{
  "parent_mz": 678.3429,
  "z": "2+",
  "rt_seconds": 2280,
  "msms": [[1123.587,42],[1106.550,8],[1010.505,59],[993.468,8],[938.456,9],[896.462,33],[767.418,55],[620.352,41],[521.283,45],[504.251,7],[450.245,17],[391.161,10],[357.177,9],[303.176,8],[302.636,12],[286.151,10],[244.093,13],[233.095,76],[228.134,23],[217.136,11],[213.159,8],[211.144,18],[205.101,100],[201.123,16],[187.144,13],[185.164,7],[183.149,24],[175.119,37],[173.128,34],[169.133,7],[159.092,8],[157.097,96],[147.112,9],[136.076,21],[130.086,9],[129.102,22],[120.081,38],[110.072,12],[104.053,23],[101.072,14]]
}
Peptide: TMLNEFVAFQR (prob. 0.99)
Bonds covered: 9 of 10; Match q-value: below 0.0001; Protein match: Concentrative Na nucleoside cotransporter (EmuJ_000127200, A0A087VYV8); Protein positions: 548-558; Neutral mass: 1354.671 Da; Order not shown by the fragments: T1-M2
Annotation: 101.072 [imm. Q], 104.053 [imm. M], 120.081 [imm. F], 175.119 [y1], 205.101 [a2], 228.134 [int LN], 233.095 [b2], 244.093 [int NE], 286.151 [y2-NH3], 303.176 [y2], 357.177 [int LNE], 391.161 [int NEF], 450.245 [y3], 504.251 [y4-NH3], 521.283 [y4], 620.352 [y5], 767.418 [y6], 896.462 [y7], 1010.505 [y8], 1123.587 [y9]

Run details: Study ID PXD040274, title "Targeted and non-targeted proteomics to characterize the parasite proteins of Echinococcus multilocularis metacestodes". Derived from Echinococcus multilocularis. Recorded for this sample: material: metacestode vesicle tissue; method: nanoLC C18, Q Exactive, data-dependent label-free. Cleaved with trypsin. The method of fragmentation was HCD.